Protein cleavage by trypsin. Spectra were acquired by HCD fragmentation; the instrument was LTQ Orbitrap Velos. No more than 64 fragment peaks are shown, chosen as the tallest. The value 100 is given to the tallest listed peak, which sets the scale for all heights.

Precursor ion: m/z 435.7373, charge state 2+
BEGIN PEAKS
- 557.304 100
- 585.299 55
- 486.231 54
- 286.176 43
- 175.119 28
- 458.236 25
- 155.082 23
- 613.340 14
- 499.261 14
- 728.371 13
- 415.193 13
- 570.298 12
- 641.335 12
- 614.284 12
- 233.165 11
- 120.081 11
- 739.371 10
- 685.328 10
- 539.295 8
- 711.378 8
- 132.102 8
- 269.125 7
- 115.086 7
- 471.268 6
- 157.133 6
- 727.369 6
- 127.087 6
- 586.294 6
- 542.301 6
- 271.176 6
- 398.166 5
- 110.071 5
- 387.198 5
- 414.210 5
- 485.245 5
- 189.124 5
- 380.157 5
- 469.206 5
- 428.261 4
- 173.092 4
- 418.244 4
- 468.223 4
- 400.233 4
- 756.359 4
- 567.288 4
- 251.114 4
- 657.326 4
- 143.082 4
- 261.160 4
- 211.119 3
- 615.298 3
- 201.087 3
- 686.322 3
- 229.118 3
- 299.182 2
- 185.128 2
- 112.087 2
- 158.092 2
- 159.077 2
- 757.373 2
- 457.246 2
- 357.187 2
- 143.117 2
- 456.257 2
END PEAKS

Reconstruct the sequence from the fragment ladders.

Since the precursor at m/z 435.7373 has charge 2+, its neutral mass is 869.460 Da.

From a start of water plus a proton (19.018), the y ions read from the C-terminal end:
y1 132.102: +113.084 = L/I
y2 189.124: +57.022 = G
y3 286.176: +97.052 = P
What is left from the last y ion to MH+: 584.29 = a gap, left open

b series, read from the N-terminus, starting from a proton (1.007):
b ion 415.193: +414.186 = a gap, left open
b ion 486.231: +71.038 = A
b ion 585.299: +99.068 = V
b ion 739.371: +154.072 = perhaps G + P (order unknown)
Subtract the last b ion from the whole peptide (MH+, less water): 113.09 = L/I

Together the steps give (414.186 Da)AVPGL, with each open stretch written as its mass. Mass does not tell L from I, so L stands for either.

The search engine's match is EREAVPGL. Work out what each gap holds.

ERE weighs 414.186, for the gap of 414.186.
Peptide mass: 869.461 Da (calculated).

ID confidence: high, 98%
Peak labels:
112.087,R-NH3 immonium
132.102,y1+
189.124,y2+
269.125,b2-NH3+
286.176,y3+
357.187,internal REA
387.198,a3+
398.166,b3-NH3+
415.193,b3+
456.257,internal REAV
458.236,a4+
468.223,b4-H2O+
469.206,b4-NH3+
486.231,b4+
557.304,a5+
567.288,b5-H2O+
585.299,b5+
711.378,a7+
739.371,b7+